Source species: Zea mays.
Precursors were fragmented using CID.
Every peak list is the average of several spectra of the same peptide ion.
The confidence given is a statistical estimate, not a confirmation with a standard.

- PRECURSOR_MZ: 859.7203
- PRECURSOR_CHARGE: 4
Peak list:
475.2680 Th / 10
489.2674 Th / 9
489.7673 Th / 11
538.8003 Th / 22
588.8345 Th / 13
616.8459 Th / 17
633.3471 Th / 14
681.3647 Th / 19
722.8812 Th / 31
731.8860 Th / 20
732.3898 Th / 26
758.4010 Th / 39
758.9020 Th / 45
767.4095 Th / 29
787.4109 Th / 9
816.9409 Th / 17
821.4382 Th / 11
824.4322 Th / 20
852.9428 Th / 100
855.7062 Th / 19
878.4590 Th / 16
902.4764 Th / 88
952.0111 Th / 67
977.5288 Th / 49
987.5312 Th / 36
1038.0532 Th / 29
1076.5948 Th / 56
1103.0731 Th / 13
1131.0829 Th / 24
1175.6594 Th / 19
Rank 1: GILLDHATGVVVGETAVVGDNVSILHHVTLGGTGK (confidence 90%)
Modifications: none
Elemental formula: C151H251N43O48
Explained intensity: 92%
Bonds covered: 13 of 34
Order taken from the database: G1-T8, D20-V28, T29-K35
Labelled peaks:
* 489.2674 = b10++
* 538.8003 = b11++
* 616.8459 = b13++
* 633.3471 = y7
* 681.3647 = b14++
* 722.8812 = b15-H2O++
* 731.8860 = b15++
* 732.3898 = b15++ iso1
* 758.4010 = b16-H2O++
* 758.9020 = b16-H2O++ iso1
* 767.4095 = b16++
* 787.4109 = y24+++
* 816.9409 = b17++
* 821.4382 = b8
* 824.4322 = y16++
* 852.9428 = y17++
* 878.4590 = b9
* 902.4764 = y18++
* 952.0111 = y19++
* 977.5288 = b10
* 987.5312 = y20++
* 1038.0532 = y21++
* 1076.5948 = b11
* 1131.0829 = y23++
* 1175.6594 = b12